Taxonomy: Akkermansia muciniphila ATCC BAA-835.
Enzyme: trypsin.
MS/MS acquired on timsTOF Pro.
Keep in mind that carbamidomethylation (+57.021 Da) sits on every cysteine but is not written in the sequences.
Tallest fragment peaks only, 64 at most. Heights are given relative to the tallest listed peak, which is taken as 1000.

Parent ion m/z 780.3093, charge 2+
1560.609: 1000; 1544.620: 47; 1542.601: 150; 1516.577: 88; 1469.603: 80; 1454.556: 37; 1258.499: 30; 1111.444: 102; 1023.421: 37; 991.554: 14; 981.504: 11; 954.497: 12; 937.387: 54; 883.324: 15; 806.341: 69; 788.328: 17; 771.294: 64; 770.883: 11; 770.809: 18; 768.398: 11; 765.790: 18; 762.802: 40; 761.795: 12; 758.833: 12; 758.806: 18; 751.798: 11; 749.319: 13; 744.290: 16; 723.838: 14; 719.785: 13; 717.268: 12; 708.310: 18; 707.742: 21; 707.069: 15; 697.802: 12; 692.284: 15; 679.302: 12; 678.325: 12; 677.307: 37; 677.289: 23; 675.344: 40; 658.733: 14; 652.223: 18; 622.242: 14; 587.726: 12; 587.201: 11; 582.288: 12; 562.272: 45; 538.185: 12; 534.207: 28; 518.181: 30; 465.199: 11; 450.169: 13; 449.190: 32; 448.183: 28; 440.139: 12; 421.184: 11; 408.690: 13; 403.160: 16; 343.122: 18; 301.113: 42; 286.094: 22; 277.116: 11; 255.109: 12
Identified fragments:
449.190 y3
562.272 y4
806.341 y6
937.387 y7
1111.444 y9
1258.499 y10
301.113 b3
448.183 b4
622.242 b6
788.328 y6-H2O
518.181 b5-NH3
770.809 p-H2O²⁺
771.294 p-NH3²⁺
First choice: NGEFSSMEDICNR as its M+1 isotope, probability 85%
Modifications: only the fixed ones; Chemical formula: C61H95N19O25S2; Calculated mass: 1557.6188 Da; Intensity explained: 20%; Bond coverage: 6 of 12; Species: Akkermansia muciniphila